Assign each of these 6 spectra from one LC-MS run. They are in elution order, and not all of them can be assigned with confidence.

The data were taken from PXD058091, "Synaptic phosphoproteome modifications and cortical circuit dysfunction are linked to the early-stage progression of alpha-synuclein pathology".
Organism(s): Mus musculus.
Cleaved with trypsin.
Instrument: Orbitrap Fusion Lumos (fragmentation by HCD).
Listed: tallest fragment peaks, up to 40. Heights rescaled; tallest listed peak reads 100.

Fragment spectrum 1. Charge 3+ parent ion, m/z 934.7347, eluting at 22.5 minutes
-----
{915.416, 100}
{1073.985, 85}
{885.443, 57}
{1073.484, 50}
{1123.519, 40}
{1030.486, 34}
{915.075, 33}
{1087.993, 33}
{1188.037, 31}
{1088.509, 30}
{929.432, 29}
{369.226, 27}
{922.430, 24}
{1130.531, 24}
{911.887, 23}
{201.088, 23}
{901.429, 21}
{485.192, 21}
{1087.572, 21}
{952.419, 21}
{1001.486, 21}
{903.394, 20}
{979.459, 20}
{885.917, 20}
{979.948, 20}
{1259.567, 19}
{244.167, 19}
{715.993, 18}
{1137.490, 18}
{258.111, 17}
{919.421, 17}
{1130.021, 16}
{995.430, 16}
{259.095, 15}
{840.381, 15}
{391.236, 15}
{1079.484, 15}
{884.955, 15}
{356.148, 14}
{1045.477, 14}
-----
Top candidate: GAAEEADSEDS[Phospho]DAEEKPVKQEDFPK with an M+1 precursor
Assignment confidence: 60%
Competing matches: GAAEEADS[Phospho]EDSDAEEKPVKQEDFPK with an M+1 precursor [25%]
Assigned peaks under the best match: y2+ (244.167), y3+ (391.236), y9+ (1087.572), y18++ (1079.484), y16-H3PO4++ (922.430), y18-H3PO4++ (1030.486), y19-H3PO4++ (1087.993), y20-H3PO4++ (1123.519), y21-H3PO4++ (1188.037)

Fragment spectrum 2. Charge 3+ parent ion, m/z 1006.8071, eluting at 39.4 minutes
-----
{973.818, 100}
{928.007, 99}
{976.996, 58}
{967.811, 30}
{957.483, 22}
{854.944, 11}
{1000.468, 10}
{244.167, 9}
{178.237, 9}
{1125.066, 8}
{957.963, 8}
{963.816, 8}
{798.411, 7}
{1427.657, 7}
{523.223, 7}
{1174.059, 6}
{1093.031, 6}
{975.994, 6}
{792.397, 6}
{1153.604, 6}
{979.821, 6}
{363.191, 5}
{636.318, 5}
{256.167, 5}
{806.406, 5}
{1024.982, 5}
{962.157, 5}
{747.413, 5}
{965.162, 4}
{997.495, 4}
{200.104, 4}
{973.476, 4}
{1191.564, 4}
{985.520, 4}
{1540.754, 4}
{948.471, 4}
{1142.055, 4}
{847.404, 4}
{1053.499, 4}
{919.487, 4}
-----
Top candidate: RRPVSVS[Phospho]PSSSQEISENQYAVIC[Carbamidomethyl]SEK with an M+1 precursor
Assignment confidence: 50%
Competing matches: RRPVS[Phospho]VSPSSSQEISENQYAVIC[Carbamidomethyl]SEK with an M+1 precursor [10%]; RRPVSVSPS[Phospho]SSQEISENQYAVIC[Carbamidomethyl]SEK with an M+1 precursor [10%]; RRPVSVSPSSS[Phospho]QEISENQYAVIC[Carbamidomethyl]SEK with an M+1 precursor [10%]
Assigned peaks under the best match: y3+ (363.191), y4+ (523.223), y7+ (806.406), y12+ (1427.657), y13+ (1540.754), b18++ (1024.982), b21++ (1191.564), b16-H3PO4++ (854.944), b18-H3PO4++ (975.994), b20-H3PO4++ (1093.031), p-H3PO4+++ (973.818), p-H2O+++ (1000.468)

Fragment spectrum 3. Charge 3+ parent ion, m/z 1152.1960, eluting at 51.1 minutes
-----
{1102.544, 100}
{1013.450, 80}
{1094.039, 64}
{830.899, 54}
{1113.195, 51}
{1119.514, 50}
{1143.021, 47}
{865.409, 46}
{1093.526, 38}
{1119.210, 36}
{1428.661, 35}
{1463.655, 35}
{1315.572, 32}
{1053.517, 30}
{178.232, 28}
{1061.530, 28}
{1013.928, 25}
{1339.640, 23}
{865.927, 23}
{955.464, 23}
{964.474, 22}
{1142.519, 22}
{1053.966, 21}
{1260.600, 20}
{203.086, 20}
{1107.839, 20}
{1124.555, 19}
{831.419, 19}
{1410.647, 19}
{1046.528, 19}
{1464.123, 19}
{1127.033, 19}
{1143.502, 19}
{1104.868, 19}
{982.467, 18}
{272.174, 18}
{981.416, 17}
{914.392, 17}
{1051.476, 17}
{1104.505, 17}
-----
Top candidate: AMVQVSDQTMHSIPTS[Phospho]PSHGSAAAYQGFSPQR with an M+1 precursor
Assignment confidence: 85%
Matched intensity: 40%; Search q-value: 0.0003
Assigned peaks: y8+ (982.467), y9+ (1053.517), y10+ (1124.555), y13+ (1339.640), y16++ (830.899), y17++ (914.392), y19++ (1013.450), y29+++ (1051.476), b2+ (203.086), b12+ (1315.572), b13+ (1428.661), y8-H2O+ (964.474), y17-H3PO4++ (865.409), y21-H2O++ (1104.505), b13-H2O+ (1410.647), p-H3PO4+++ (1119.210)

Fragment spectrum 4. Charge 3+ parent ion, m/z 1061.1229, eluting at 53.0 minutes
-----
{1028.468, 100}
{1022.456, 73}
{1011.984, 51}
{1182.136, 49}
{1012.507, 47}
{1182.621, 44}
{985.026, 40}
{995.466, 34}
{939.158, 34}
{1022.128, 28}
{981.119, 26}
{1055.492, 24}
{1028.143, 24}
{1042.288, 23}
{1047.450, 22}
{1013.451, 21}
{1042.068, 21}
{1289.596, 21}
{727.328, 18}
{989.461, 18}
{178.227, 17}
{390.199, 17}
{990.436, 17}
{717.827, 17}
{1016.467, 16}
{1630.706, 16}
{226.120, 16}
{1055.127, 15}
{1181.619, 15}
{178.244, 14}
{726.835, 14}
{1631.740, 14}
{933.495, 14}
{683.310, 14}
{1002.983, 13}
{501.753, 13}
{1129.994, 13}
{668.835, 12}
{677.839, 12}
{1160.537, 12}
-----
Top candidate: S[Phospho]S[Phospho]ASELRRDSLTSPEDELGAEVGDEAGDK with an M+1 precursor
Assignment confidence: 20%
Competing matches: S[Phospho]SAS[Phospho]ELRRDSLTSPEDELGAEVGDEAGDK with an M+1 precursor [20%]; S[Phospho]SASELRRDS[Phospho]LTSPEDELGAEVGDEAGDK with an M+1 precursor [20%]; S[Phospho]SASELRRDSLTS[Phospho]PEDELGAEVGDEAGDK with an M+1 precursor [10%]
Assigned peaks under the best match: y4+ (390.199), y10+ (990.436), y11+ (1047.450), y12+ (1160.537), y13+ (1289.596), y16+ (1630.706), b12-H3PO4++ (683.310), b13-H3PO4++ (726.835)

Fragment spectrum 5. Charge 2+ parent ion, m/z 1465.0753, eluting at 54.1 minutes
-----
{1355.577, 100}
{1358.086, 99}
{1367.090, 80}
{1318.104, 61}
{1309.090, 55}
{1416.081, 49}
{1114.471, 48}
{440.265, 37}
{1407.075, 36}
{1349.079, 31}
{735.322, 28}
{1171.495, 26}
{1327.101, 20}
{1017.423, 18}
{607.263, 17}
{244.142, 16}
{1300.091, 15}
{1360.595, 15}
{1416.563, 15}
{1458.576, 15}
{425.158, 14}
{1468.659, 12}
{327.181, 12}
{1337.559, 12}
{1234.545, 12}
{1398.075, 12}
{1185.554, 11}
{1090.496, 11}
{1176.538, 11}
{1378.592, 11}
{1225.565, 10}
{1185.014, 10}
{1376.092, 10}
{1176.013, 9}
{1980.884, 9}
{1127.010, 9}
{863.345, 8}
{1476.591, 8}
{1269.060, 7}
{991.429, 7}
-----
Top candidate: S[Phospho]RTLS[Phospho]QSSESGT[Phospho]LPSGPPGHTMEVSC[Carbamidomethyl]
Assignment confidence: 15%
Competing matches: S[Phospho]RTLS[Phospho]QSS[Phospho]ESGTLPSGPPGHTMEVSC[Carbamidomethyl] [10%]; S[Phospho]RTLS[Phospho]QSSES[Phospho]GTLPSGPPGHTMEVSC[Carbamidomethyl] [10%]; SRT[Phospho]LS[Phospho]QSSESGT[Phospho]LPSGPPGHTMEVSC[Carbamidomethyl] [10%]
Assigned peaks under the best match: y7+ (863.345), y9+ (1017.423), y10+ (1114.471), y11+ (1171.495), y13+ (1355.577), y14+ (1468.659), b3+ (425.158), y13-H2O+ (1337.559), b3-H3PO4+ (327.181), b4-H3PO4+ (440.265), b5-H3PO4+ (607.263), b6-H3PO4+ (735.322), b13-H3PO4+ (1476.591), p-H3PO4++ (1416.081)

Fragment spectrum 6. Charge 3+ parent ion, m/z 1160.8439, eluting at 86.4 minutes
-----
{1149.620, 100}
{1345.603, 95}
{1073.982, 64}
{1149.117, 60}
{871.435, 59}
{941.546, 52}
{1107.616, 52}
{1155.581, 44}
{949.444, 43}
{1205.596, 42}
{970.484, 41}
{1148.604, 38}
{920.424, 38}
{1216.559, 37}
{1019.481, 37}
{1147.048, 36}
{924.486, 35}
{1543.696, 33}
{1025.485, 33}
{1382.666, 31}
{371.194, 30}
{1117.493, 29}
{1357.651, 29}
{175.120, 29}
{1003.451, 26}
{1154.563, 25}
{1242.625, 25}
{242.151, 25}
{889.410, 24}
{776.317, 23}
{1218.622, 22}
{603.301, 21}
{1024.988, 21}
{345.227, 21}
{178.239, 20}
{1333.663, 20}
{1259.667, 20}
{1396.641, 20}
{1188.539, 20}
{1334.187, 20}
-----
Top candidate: RDTSSNDINGGVEPTPSTVS[Phospho]T[Phospho]PS[Phospho]PSADLLGLR
Assignment confidence: 35%
Competing matches: RDTSSNDINGGVEPTPS[Phospho]TVST[Phospho]PS[Phospho]PSADLLGLR [20%]; RDTSSNDINGGVEPTPST[Phospho]VST[Phospho]PS[Phospho]PSADLLGLR [10%]; RDTSSNDINGGVEPTPS[Phospho]TVS[Phospho]TPS[Phospho]PSADLLGLR [10%]
Assigned peaks under the best match: y1+ (175.120), y3+ (345.227), y9+ (941.546), y11+ (1205.596), y11++ (603.301), b7+ (776.317), b8+ (889.410), b9+ (1003.451), b11+ (1117.493), b12+ (1216.559), b13+ (1345.603), b15+ (1543.696), y11-H3PO4+ (1107.616), y17-H3PO4++ (920.424), y19-H3PO4++ (1019.481)